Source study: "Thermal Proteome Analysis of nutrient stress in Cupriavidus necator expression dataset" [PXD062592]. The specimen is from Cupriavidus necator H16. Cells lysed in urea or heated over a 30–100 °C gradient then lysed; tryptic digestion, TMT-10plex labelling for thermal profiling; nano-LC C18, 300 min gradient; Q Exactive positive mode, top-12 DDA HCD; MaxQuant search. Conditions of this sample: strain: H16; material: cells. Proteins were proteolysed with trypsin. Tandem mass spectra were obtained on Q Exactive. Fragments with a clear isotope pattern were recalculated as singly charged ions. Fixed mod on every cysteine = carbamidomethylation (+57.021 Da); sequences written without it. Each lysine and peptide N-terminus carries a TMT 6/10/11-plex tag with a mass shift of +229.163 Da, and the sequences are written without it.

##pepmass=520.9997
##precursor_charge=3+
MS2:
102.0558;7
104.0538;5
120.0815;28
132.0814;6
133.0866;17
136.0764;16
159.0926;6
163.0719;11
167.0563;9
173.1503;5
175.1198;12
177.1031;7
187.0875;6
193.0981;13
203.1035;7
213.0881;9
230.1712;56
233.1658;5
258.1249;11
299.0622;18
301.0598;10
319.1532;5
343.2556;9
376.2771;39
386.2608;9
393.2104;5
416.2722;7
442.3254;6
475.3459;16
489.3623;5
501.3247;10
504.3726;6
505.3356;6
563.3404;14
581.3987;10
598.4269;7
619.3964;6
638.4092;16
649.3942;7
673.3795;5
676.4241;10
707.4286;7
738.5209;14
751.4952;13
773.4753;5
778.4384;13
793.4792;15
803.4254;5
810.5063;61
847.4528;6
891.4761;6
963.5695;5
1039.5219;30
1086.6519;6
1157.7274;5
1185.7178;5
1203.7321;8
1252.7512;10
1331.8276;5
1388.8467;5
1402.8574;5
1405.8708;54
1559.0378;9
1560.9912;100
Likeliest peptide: LVRPDIYVK (confident, 99%)
PTMs: only the fixed ones | Precursor error: -2.1 ppm | Explained intensity: 45% | Taxon: Cupriavidus necator | Order not shown by the fragments: P4-D5
Fragment annotation: [(376.2771, "y1"), (475.3459, "y2"), (638.4092, "y3"), (751.4952, "y4"), (963.5695, "y6"), (343.2556, "b1"), (442.3254, "b2"), (598.4269, "b3"), (810.5063, "b5"), (1086.6519, "b7"), (1185.7178, "b8"), (581.3987, "b3-NH3"), (793.4792, "b5-NH3"), (1157.7274, "a8"), (1560.9912, "precursor"), (136.0764, "Y immonium"), (230.1712, "whole tag")]